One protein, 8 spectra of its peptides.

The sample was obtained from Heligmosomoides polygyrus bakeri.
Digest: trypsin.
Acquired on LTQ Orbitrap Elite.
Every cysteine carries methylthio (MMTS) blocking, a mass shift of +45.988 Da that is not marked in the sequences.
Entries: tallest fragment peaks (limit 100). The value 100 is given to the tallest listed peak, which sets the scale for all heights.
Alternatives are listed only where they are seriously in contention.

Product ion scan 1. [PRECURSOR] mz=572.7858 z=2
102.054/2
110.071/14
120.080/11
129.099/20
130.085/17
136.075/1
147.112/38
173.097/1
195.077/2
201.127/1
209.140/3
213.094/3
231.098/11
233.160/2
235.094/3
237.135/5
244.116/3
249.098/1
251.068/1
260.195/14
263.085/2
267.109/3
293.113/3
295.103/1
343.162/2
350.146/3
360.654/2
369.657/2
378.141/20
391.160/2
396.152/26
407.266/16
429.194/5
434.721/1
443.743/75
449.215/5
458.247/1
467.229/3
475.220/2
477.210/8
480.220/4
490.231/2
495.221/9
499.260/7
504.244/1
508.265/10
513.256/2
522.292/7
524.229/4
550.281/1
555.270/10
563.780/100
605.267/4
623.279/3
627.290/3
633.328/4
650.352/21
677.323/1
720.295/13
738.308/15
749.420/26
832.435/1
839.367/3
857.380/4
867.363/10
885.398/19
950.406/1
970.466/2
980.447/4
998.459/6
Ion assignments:
147.112 y1
260.195 y2
407.266 y3
522.292 y4
650.352 y5
749.420 y6
443.743 y7^2
508.265 y8^2
396.152 b3
495.221 b4
623.279 b5
738.308 b6
369.657 b6^2
998.459 b8
130.085 y1-NH3
633.328 y5-NH3
499.260 y8-H2O^2
378.141 b3-H2O
477.210 b4-H2O
605.267 b5-H2O
720.295 b6-H2O
360.654 b6-H2O^2
867.363 b7-H2O
980.447 b8-H2O
102.054 a1
231.098 a2
467.229 a4
970.466 a8
563.780 precursor-H2O^2
209.140 int(HV-CO)
237.135 int(HV)
249.098 int(EH-H2O)
267.109 int(EH)
343.162 int(VQD)
391.160 int(QDF)
480.220 int(HVQD)
490.231 int(VQDF)
504.244 int(QDFL)
110.071 immonium H
120.080 immonium F
Match: EEHVQDFLK [0.99]

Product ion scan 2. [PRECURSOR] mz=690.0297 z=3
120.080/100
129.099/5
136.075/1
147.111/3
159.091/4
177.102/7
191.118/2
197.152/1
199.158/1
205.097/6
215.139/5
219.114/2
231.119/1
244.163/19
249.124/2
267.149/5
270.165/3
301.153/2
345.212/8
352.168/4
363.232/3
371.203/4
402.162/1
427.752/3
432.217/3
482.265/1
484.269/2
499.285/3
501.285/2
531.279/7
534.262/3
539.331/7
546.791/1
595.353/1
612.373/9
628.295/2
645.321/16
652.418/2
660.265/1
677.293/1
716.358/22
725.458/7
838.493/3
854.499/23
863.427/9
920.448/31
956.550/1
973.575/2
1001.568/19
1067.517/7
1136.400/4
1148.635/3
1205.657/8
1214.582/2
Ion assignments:
147.111 y1
244.163 y2
345.212 y3
531.279 y5
645.321 y6
716.358 y7
863.427 y8
432.217 y8^2
920.448 y9
1067.517 y10
534.262 y10^2
1214.582 y11
499.285 b4
612.373 b5
725.458 b6
363.232 b6^2
854.499 b7
427.752 b7^2
1001.568 b8
501.285 b8^2
1148.635 b9
1205.657 b10
628.295 y6-NH3
482.265 b4-NH3
973.575 a8
177.102 int(FG-CO)
191.118 int(FA-CO)
205.097 int(FG)
219.114 int(FA)
352.168 int(FFG)
402.162 int(NGET)
120.080 immonium F
Match: KLEQLLEFFGFANGETPK [0.99]

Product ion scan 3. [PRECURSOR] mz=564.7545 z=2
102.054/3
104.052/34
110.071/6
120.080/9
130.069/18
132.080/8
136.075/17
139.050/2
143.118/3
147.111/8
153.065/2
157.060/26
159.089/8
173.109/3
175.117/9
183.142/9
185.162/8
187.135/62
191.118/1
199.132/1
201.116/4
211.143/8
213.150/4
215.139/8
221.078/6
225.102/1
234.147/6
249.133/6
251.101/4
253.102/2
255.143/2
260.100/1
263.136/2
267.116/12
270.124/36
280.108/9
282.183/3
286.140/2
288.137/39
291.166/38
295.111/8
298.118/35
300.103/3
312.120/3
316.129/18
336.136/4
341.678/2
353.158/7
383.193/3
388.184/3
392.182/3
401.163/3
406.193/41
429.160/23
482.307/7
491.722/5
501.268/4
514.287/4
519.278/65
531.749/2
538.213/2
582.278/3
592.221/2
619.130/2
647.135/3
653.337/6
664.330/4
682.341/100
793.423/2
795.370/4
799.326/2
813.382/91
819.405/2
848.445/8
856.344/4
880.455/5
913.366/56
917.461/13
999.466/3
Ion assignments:
147.111 y1
234.147 y2
291.166 y3
406.193 y4
519.278 y5
682.341 y6
813.382 y7
999.466 y8
316.129 b2
388.184 y4-H2O
501.268 y5-H2O
664.330 y6-H2O
795.370 y7-H2O
491.722 y8-NH3^2
298.118 b2-H2O
429.160 b3-H2O
592.221 b4-H2O
102.054 a1
288.137 a2
267.116 int(MY-CO)
286.140 int(LDG)
295.111 int(MY)
392.182 int(YLD)
104.052 immonium M
136.075 immonium Y
159.089 immonium W
Match: EWMYLDGSK [0.99]

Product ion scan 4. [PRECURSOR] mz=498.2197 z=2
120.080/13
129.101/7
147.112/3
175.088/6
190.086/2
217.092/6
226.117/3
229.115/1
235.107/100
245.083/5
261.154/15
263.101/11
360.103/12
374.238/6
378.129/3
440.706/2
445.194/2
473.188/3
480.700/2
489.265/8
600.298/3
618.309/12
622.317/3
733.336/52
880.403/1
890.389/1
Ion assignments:
147.112 y1
261.154 y2
374.238 y3
489.265 y4
618.309 y5
733.336 y6
880.403 y7
440.706 y7^2
263.101 b2
378.129 b3
129.101 y1-H2O
600.298 y5-H2O
235.107 a2
360.103 int(DED)
473.188 int(DEDL)
120.080 immonium F
Match: DFDEDLNK [0.99]

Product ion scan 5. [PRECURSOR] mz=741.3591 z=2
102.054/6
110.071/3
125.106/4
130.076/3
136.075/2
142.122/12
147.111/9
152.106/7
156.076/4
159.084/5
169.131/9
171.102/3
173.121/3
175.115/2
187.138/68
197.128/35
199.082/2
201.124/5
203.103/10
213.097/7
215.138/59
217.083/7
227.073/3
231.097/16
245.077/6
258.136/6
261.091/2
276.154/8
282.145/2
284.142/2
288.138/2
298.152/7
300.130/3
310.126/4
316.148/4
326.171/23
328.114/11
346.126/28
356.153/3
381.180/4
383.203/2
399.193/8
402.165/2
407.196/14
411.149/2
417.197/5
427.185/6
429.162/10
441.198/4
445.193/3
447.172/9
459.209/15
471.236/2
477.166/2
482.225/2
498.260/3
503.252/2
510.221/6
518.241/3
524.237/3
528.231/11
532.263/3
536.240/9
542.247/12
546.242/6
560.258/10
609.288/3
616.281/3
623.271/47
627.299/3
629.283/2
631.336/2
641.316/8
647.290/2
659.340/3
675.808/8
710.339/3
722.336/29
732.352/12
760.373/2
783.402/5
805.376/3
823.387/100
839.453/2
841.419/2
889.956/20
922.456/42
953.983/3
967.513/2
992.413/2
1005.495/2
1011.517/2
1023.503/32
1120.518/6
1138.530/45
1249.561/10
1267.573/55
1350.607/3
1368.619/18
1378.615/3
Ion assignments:
147.111 y1
276.154 y2
407.196 y3
536.240 y4
623.271 y5
722.336 y6
823.387 y7
922.456 y8
1023.503 y9
1138.530 y10
1267.573 y11
1368.619 y12
215.138 b2
459.209 b4
560.258 b5
760.373 b7
805.376 y7-H2O
1005.495 y9-H2O
503.252 y9-H2O^2
1120.518 y10-H2O
1249.561 y11-H2O
1350.607 y12-H2O
675.808 y12-H2O^2
197.128 b2-H2O
326.171 b3-H2O
441.198 b4-H2O
542.247 b5-H2O
641.316 b6-H2O
532.263 a5
732.352 precursor-H2O^2
201.124 int(TV)
203.103 int(TE-CO)
217.083 int(DT)
231.097 int(TE)
245.077 int(ED)
261.091 int(EM)
328.114 int(TED-H2O)
346.126 int(TED)
417.197 int(DTVT)
445.193 int(EDTV)
447.172 int(TEDT)
477.166 int(SEME)
102.054 immonium E
Match: LTEDTVTVSEMEK [0.99]

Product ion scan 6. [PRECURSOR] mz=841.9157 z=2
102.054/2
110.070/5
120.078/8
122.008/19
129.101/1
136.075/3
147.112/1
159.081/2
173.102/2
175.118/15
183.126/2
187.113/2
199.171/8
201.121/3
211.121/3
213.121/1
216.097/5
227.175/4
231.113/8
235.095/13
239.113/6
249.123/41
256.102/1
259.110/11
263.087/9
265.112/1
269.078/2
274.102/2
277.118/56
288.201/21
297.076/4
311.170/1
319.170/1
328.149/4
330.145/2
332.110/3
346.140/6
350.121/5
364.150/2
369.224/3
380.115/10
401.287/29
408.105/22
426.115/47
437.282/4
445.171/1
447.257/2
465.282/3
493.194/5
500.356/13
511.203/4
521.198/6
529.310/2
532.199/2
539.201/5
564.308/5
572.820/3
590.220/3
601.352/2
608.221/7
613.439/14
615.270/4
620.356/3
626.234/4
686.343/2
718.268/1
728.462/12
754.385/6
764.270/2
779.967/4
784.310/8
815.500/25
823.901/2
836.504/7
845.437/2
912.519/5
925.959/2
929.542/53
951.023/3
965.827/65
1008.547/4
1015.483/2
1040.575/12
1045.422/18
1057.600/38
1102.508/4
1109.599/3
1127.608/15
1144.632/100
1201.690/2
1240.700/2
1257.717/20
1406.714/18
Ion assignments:
175.118 y1
288.201 y2
401.287 y3
500.356 y4
613.439 y5
728.462 y6
815.500 y7
929.542 y8
1057.600 y9
529.310 y9^2
1144.632 y10
572.820 y10^2
1257.717 y11
1406.714 y12
277.118 b2
426.115 b3
539.201 b4
626.234 b5
912.519 y8-NH3
1040.575 y9-NH3
1127.608 y10-NH3
564.308 y10-NH3^2
1240.700 y11-NH3
620.356 y11-H2O^2
259.110 b2-H2O
408.105 b3-H2O
608.221 b5-H2O
102.054 a1
249.123 a2
511.203 a4
201.121 int(LS)
216.097 int(SQ)
227.175 int(IL)
235.095 int(CL-CO)
263.087 int(CL)
332.110 int(CLS-H2O)
350.121 int(CLS)
445.171 int(QNSD)
120.078 immonium F
Match: EFCLSQNSDLVILR [0.99]

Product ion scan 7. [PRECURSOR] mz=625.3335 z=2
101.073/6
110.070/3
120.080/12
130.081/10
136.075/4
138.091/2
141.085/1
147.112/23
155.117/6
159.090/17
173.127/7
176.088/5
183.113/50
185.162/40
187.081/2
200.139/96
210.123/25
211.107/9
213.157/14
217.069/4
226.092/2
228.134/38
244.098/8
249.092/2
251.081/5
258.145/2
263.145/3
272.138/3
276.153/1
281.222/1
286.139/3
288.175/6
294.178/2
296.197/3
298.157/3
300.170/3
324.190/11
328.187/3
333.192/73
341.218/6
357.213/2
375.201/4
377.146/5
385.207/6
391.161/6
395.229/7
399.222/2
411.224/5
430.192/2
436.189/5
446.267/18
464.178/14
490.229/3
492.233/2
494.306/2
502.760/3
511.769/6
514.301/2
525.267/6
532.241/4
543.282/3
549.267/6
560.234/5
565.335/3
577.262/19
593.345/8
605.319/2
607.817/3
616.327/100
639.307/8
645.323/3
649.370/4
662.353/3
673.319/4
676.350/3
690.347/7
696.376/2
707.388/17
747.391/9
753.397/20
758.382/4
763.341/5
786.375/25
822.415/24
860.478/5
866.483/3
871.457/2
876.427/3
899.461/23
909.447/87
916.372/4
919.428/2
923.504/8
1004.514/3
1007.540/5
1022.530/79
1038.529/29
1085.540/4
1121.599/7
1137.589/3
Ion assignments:
147.112 y1
333.192 y2
593.345 y4
707.388 y5
822.415 y6
909.447 y7
1022.530 y8
511.769 y8^2
1121.599 y9
228.134 b2
341.218 b3
543.282 b5
1004.514 y8-H2O
502.760 y8-H2O^2
210.123 b2-H2O
211.107 b2-NH3
324.190 b3-NH3
411.224 b4-NH3
525.267 b5-H2O
639.307 b6-H2O
786.375 b7-H2O
899.461 b8-H2O
1085.540 b9-H2O
101.073 a1
200.139 a2
616.327 precursor-H2O^2
300.170 int(IW)
375.201 int(NFI)
377.146 int(DNF)
430.192 int(LSDN)
464.178 int(SDNF)
490.229 int(DNFI)
120.080 immonium F
159.090 immonium W
Match: QVLSDNFIWK [0.99]

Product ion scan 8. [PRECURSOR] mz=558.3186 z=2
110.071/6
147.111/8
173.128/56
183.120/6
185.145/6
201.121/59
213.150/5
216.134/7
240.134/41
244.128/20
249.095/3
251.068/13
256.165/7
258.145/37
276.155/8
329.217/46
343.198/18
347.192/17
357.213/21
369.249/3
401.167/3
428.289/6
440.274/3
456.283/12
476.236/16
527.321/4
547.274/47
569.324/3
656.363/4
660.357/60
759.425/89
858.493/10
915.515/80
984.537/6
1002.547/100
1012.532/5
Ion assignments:
147.111 y1
276.155 y2
347.192 y3
476.236 y4
547.274 y5
660.357 y6
759.425 y7
858.493 y8
915.515 y9
1002.547 y10
201.121 b2
258.145 b3
357.213 b4
456.283 b5
984.537 y10-H2O
240.134 b3-H2O
173.128 a2
329.217 a4
428.289 a5
244.128 int(SGV)
256.165 int(GVV)
343.198 int(SGVV)
369.249 int(GVVL)
401.167 int(AEAE)
Match: ISGVVLAEAEK [0.99]

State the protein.
C-type lectin domain-containing protein (HPBE_LOCUS14505, A0A3P7ZD72).

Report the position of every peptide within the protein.
EFCLSQNSDLVILR (149-162), EWMYLDGSK (199-207), QVLSDNFIWK (270-279), KLEQLLEFFGFANGETPK (280-297), LTEDTVTVSEMEK (598-610), DFDEDLNK (611-618), EEHVQDFLK (674-682), ISGVVLAEAEK (761-771).

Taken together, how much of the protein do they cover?
They cover 92 of 1166 residues (8%).